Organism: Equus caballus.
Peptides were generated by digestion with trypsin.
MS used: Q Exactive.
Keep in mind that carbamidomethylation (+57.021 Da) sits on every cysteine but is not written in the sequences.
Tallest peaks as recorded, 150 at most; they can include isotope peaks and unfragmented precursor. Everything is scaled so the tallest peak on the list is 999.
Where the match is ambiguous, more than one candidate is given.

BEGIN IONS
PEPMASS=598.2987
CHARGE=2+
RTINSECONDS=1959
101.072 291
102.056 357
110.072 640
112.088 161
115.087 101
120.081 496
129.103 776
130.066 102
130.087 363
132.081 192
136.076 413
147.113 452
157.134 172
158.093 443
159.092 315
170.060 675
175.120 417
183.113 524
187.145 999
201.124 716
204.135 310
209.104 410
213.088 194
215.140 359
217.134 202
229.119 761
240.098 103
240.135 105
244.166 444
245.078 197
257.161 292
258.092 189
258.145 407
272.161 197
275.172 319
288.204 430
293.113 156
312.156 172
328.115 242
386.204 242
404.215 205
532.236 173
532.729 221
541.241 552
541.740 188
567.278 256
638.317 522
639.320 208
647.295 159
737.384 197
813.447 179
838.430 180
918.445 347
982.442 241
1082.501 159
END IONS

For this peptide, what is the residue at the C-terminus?
K, that is, lysine.

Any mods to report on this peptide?
No, none to report.

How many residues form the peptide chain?
Residue count: 10.

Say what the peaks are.
y1-H2O = 129.103, b2 = 229.119, a2 = 201.124, y5 = 638.317, y1 = 147.113, imm. Y = 136.076, y2-NH3 = 258.145, y1-NH3 = 130.087, imm. E = 102.056, y2 = 275.172, y2-H2O = 257.161, imm. Q = 101.072, y4 = 567.278, y3-H2O = 386.204, y5 M+1 = 639.320, y3 = 404.215, y6 = 737.384, internal TVA = 272.161, y7 = 838.430, y9 = 1082.501

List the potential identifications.
LDETVAYEQK 99%

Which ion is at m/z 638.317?
Ion y5 is the peak at m/z 638.317: the last 5 residues (AYEQK), charge 1+.

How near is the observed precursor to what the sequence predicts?
That is an error of +5.0 ppm, since the calculated m/z is 598.2957.